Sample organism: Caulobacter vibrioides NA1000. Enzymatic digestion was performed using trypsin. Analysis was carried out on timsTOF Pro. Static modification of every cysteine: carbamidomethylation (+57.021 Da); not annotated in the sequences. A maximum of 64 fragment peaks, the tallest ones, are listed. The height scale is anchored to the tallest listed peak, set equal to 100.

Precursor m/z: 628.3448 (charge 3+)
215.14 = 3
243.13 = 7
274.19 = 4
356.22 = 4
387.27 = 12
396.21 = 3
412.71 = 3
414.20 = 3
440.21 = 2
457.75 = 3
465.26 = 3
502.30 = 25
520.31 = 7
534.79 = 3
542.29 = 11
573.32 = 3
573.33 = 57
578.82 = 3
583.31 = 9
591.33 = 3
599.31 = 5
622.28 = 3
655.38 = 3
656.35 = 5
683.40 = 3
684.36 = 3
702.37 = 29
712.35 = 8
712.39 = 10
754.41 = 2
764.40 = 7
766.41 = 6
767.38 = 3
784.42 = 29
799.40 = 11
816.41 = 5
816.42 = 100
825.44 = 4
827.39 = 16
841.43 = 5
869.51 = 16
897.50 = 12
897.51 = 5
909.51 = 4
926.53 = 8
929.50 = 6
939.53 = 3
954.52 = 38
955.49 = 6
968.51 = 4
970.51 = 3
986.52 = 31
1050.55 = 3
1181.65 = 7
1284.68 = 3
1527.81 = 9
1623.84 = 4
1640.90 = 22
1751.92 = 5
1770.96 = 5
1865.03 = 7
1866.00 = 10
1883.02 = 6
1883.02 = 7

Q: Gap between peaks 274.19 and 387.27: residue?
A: The separation is 113.08, consistent with leucine or isoleucine (L/I) at residue mass 113.08.

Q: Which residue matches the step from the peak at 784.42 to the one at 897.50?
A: The gap comes to 113.08. The residue that fits is leucine or isoleucine (L/I), residue mass 113.08.

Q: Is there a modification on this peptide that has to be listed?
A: Negative.

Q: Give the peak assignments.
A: 274.19 -> y2 +VR; 387.27 -> y3 +L; 502.30 -> y4 +D; 573.33 -> y5 +A; 702.37 -> y6 +E; 816.42 -> y7 +N; 929.50 -> y8 +I; 465.26 -> y8^2; 986.52 -> y9 +G; 578.82 -> y11^2 +GI; 1284.68 -> y12 +Q; 1527.81 -> y14 +KD; 764.40 -> y14^2; 1640.90 -> y15 +I; 243.13 -> b2 +LE; 356.22 -> b3 +I; 784.42 -> b7; 897.50 -> b8 +I; 954.52 -> b9 +G; 1181.65 -> b11 +IN; 591.33 -> b11^2; 684.36 -> y6-H2O; 799.40 -> y7-NH3; 968.51 -> y9-H2O; 1623.84 -> y15-NH3; 1751.92 -> y16-H2O; 766.41 -> b7-H2O; 767.38 -> b7-NH3; 215.14 -> a2; 869.51 -> a8; 926.53 -> a9; 1883.02 -> precursor; 414.20 -> internal DQGI

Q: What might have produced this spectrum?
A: LEIKDQGIGINEADLVR
Confidence: 0.99